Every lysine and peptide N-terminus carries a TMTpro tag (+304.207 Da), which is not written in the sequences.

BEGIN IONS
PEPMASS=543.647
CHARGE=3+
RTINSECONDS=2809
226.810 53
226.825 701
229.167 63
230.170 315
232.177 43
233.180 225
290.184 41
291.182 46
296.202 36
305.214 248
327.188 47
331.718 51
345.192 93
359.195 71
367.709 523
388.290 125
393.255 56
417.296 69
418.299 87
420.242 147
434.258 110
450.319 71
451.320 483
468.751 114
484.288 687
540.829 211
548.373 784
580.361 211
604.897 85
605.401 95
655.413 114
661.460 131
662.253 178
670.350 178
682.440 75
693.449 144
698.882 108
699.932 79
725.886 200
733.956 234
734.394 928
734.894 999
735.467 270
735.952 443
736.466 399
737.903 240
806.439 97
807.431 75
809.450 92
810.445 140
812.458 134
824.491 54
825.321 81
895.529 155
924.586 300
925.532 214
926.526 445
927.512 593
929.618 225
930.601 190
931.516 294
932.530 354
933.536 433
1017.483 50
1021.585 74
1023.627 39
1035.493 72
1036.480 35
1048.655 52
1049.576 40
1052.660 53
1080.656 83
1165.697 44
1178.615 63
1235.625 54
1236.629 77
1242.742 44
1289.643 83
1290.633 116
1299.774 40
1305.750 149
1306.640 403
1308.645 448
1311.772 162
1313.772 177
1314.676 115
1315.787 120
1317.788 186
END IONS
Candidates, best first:
- GRTDAMLEK	90%
Modifications: only the fixed ones | Elemental formula: C57[13C]14H123N15[15N]4O21S | Theoretical neutral mass: 1627.9213 Da | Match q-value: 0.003 | Order not shown by the fragments: G1-D4
Matched peaks: 451.320: y1 +K, 580.361: y2 +E, 693.449: y3 +L, 824.491: y4 +M, 895.529: y5 +A, 367.709: b4 2+, 468.751: b6 2+ +AM, 1049.576: b7 +L, 1178.615: b8 +E, 359.195: b4-NH3 2+, 1021.585: a7, 305.214: tag ion

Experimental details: For digestion, trypsin was used. Instrument = Orbitrap Fusion Lumos.